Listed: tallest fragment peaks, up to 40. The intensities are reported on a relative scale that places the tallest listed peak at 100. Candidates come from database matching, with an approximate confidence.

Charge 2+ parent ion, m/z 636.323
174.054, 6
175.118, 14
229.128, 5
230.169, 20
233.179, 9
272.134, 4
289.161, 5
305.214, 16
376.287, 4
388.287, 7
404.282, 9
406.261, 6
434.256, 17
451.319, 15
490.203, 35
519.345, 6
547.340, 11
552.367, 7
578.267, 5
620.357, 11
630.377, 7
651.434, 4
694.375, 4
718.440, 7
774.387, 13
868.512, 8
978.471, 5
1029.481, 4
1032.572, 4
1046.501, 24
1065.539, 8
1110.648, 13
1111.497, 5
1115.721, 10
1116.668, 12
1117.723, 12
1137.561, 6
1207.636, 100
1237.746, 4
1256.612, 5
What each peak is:
175.118,y1
272.134,y2-NH3
289.161,y2
305.214,whole tag
406.261,a1
434.256,b1
490.203,y3-NH3
519.345,a2
547.340,b2
578.267,y4
630.377,b3-CH4SO
694.375,b3
774.387,y6-CH4SO
Candidates:
1. (+304.21)-ELM(+15.99)AW(+31.99)NR | 0.90
Chemical formula: C48[13C]7H87N13[15N]2O17S
Monoisotopic mass: 1270.6301 Da
Intensity explained: 31%
Bond coverage: 5 of 6
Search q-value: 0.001
Protein match: Small ribosomal subunit protein mS26 (Mrps26, Q80ZS3)
Order not shown by the fragments: A4-W5

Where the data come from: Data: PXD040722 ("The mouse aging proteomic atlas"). Sample organism: Mus musculus. Conditions of this sample: strain: C57BL/6J; genotype: wild type; mixed in run: ages 6, 15, 24 and 30 months. Protease: trypsin. The data come from Orbitrap Fusion Lumos.